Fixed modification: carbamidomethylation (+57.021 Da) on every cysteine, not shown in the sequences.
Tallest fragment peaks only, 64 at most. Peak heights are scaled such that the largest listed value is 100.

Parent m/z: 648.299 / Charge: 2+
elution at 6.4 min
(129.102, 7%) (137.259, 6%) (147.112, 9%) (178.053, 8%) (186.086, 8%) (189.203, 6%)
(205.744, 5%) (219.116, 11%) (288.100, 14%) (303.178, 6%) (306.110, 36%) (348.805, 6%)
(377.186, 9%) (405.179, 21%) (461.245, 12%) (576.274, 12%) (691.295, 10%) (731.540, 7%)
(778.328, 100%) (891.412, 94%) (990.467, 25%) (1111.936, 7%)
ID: ASM[Oxidation]VLSDDAQSR
Certainty: 99%
Not ruled out: none in contention
PTMs: oxidation on M3; Calculated mass: 1294.5823 Da; Matched intensity: 73%; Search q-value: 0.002; Protein: Coactosin (DDB_G0277615, Q75JY8); Order not fixed by the main ion series: A1-M3, A9-R12
What each peak is: y4 at 461.245, y5 at 576.274, y6 at 691.295, y7 at 778.328, y8 at 891.412, b3 at 306.110, b4 at 405.179, b3-H2O at 288.100, a4 at 377.186

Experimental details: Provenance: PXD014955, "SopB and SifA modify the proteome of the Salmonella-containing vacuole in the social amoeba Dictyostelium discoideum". Species listed for the study: Dictyostelium discoideum and Salmonella enterica subsp. enterica serovar Typhimurium str. 14028S. Experimental condition: fraction: gel slice 7. Enzymatic digestion was performed using trypsin. Spectra were acquired by HCD fragmentation; the instrument was Q Exactive.